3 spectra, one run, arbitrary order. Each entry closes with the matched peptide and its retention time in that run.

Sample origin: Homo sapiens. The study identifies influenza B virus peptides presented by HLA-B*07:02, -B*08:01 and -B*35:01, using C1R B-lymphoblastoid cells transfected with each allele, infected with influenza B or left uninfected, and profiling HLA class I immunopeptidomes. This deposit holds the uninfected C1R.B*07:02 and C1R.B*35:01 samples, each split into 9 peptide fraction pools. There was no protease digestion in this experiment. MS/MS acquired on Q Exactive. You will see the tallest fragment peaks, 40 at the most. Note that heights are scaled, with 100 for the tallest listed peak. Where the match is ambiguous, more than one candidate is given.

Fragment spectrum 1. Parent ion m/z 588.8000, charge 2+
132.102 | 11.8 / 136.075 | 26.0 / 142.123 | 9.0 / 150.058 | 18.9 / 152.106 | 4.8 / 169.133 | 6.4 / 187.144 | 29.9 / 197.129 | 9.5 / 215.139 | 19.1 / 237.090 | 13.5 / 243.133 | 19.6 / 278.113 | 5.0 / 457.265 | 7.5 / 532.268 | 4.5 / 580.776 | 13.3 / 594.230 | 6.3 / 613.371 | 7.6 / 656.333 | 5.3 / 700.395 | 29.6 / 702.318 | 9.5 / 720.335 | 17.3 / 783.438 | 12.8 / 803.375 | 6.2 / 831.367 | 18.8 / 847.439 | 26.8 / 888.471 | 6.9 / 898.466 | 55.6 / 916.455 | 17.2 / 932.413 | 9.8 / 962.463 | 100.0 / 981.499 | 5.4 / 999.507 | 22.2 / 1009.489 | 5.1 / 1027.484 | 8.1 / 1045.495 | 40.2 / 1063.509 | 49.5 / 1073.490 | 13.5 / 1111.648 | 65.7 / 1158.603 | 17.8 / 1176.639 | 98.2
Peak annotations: 132.10 = y(1) | 457.27 = y(4) | 613.37 = y(5) | 700.40 = y(6) | 847.44 = y(7) | 962.46 = y(8) | 1063.51 = y(9) | 215.14 = b(2) | 720.34 = b(6) | 916.46 = b(8) | 1045.50 = b(9) | 243.13 = y(2)-H2O | 783.44 = y(7)-CH4SO | 898.47 = y(8)-CH4SO | 999.51 = y(9)-CH4SO | 197.13 = b(2)-H2O | 656.33 = b(6)-CH4SO | 702.32 = b(6)-H2O | 981.50 = b(9)-CH4SO | 1027.48 = b(9)-H2O | 187.14 = a(2)
Assignment: LTDM[Oxidation]SRPVEL - 99%
RT (min): 35.3

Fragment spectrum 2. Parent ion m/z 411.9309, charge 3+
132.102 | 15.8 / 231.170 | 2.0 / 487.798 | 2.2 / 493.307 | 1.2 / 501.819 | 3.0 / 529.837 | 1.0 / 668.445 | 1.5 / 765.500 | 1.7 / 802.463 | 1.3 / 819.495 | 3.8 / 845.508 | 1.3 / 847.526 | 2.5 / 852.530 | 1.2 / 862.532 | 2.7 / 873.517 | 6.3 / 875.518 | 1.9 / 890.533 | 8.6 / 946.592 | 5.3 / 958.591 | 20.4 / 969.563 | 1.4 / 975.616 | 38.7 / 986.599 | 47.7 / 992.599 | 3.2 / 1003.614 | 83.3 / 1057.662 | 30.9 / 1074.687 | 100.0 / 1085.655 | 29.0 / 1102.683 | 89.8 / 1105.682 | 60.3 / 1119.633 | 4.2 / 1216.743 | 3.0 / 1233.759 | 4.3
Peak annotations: 132.10 = y(1) | 231.17 = y(2) | 668.45 = y(6) | 765.50 = y(7) | 852.53 = y(8) | 1105.68 = y(10) | 819.50 = b(7) | 890.53 = b(8) | 1003.61 = b(9) | 1102.68 = b(10) | 802.46 = b(7)-NH3 | 493.31 = b(9)-H2O^2 | 1085.66 = b(10)-NH3 | 862.53 = a(8) | 975.62 = a(9) | 1074.69 = a(10)
Assignment: KPRSPPRALVL - 99%
RT (min): 26.7

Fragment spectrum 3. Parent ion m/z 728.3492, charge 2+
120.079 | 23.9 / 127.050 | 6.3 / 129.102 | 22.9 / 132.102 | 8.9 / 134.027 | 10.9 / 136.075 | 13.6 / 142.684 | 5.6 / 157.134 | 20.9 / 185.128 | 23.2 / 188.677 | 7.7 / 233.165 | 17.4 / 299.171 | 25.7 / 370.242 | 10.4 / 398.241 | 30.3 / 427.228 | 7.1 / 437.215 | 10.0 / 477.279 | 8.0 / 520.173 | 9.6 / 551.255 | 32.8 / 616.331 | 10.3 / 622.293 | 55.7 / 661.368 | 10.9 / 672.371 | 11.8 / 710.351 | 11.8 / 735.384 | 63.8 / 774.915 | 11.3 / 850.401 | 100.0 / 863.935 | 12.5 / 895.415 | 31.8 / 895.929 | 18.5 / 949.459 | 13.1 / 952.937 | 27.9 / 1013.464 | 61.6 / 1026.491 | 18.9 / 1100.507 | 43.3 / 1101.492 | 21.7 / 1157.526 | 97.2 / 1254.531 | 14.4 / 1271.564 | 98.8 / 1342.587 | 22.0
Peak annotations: 437.22 = y(3) | 551.26 = y(4) | 622.29 = y(5) | 735.38 = y(6) | 850.40 = y(7) | 1013.46 = y(8) | 1100.51 = y(9) | 1157.53 = y(10) | 1271.56 = y(11) | 1342.59 = y(12) | 185.13 = b(2) | 299.17 = b(3) | 1254.53 = y(11)-NH3 | 157.13 = a(2) | 120.08 = Imm-F | 136.08 = Imm-Y
Assignment: LANGSYDLANRDF - 99%
RT (min): 44.9